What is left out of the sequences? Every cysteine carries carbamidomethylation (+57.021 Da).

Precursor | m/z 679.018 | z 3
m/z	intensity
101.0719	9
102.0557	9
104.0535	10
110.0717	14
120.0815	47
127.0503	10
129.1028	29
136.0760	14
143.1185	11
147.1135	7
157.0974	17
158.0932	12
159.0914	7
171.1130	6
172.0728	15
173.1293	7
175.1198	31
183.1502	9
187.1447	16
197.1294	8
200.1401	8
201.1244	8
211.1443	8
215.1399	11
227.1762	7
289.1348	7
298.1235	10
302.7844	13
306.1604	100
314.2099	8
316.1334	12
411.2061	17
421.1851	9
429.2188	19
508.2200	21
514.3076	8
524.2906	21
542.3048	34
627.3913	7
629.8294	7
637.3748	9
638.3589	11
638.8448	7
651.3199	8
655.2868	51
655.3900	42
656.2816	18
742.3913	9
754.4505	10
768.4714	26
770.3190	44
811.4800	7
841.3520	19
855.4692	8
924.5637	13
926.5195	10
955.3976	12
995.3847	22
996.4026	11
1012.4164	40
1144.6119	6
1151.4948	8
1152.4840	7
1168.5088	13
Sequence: LPMSIIIVGVGNADFSDMR (99%)
Mods: none; Theoretical neutral mass: 2034.0278 Da; Backbone bonds with an ion: 16 of 18; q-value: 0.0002; Neutral mass: 2034.032 Da
Fragment assignments:
ion	m/z
y1 +R	175.1198
y2 +M	306.1604
y3 +D	421.1851
y4 +S	508.2200
y5 +F	655.2868
y6 +D	770.3190
y7 +A	841.3520
y8 +N	955.3976
y9 +G	1012.4164
y11 +GV	1168.5088
b2 +LP	211.1443
b4 +MS	429.2188
b5 +I	542.3048
b6 +I	655.3900
b7 +I	768.4714
b9 +VG	924.5637
y1-NH3	158.0932
y2-NH3	289.1348
y9-NH3	995.3847
y11-NH3	1151.4948
b4-H2O	411.2061
b5-H2O	524.2906
b6-H2O	637.3748
a2	183.1502
a5	514.3076
a6	627.3913
int. VG-CO	129.1028
int. VG	157.0974
int. GN	172.0728
int. SI-CO	173.1293
int. SI	201.1244
int. II	227.1762
int. PMS-H2O	298.1235
int. SII	314.2099
int. PMS	316.1334
imm. M	104.0535
imm. F	120.0815

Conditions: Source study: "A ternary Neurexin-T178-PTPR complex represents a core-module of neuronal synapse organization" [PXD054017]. Species listed for the study: Mus musculus and Rattus norvegicus. The protease here was trypsin. Fragmentation method: HCD.